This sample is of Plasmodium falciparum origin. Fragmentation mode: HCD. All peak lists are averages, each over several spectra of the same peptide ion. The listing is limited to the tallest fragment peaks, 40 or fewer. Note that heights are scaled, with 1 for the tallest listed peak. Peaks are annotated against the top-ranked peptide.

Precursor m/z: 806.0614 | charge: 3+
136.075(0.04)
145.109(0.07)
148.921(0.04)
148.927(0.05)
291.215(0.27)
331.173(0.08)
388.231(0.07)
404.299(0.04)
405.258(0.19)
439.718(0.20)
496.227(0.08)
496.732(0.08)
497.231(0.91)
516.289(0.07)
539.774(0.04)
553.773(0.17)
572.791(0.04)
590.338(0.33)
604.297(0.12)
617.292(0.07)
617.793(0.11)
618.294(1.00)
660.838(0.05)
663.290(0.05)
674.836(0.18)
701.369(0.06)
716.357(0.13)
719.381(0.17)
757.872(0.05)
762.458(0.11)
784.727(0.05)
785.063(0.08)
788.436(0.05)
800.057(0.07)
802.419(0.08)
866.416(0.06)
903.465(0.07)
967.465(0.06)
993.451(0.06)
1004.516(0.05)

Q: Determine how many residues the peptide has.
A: A total of 17 residues.

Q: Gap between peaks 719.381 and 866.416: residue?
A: Delta = 147.035; match: methionine (M) with oxidation (residue mass 147.035).

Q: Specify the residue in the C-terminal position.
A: Lysine, i.e. K.

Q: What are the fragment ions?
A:
618.294: b8^2+
497.231: b6^2+
590.338: y4
291.215: y1
439.718: b5^2+
405.258: y2
674.836: b9^2+
553.773: b7^2+
719.381: y5
716.357: b10-H2O^2+
785.063: parent-CH4SO^3+ 13C
331.173: b2
802.419: y6-CH4SO
145.109: cleaved tag
800.057: parent-H2O^3+
516.289: y3-NH3
388.231: y2-NH3
903.465: y7-CH4SO
701.369: y5-H2O
967.465: y7
866.416: y6
993.451: b6
1004.516: y8-CH4SO
663.290: int(DC[+57.0215]K[+144.1021]D)
784.727: parent-CH4SO^3+

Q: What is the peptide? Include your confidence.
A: {"[+144.1021]-ADC[+57.0215]K[+144.1021]DDIEITTM[+15.9949]EGQNK[+144.1021]": 0.99}

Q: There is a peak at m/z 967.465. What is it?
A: Peak at m/z 967.465, assigned y7: the last 7 residues (TMEGQNK), charge 1+.

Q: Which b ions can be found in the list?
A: b2, b5, b6, b7, b8 and b9.

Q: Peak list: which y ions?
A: y1, y2, y4, y5, y6 and y7.